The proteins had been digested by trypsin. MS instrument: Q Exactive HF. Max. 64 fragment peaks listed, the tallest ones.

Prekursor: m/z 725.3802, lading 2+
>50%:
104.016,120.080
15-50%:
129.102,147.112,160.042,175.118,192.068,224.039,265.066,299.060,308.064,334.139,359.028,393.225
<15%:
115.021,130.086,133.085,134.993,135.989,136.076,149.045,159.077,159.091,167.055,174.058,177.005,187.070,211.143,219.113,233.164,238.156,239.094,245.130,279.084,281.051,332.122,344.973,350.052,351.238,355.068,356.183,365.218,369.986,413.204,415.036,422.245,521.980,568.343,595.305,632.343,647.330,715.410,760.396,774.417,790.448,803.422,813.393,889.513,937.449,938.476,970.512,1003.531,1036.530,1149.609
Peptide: DAFIDKIWQWK
Certainty: fairly confident
Runners-up: none in contention
Elemental formula: C71H100N16O17
Calculated monoisotopic mass: 1448.7452 Da
Intensity explained: 27%
Cleavages seen: 6 of 10
Annotated peaks:
147.112 y1
647.330 y4
760.396 y5
1003.531 y7
632.343 y9(2+)
187.070 b2
334.139 b3
803.422 b7
129.102 y1-H2O
130.086 y1-NH3
159.077 a2
120.080 Imm-F
159.091 Imm-W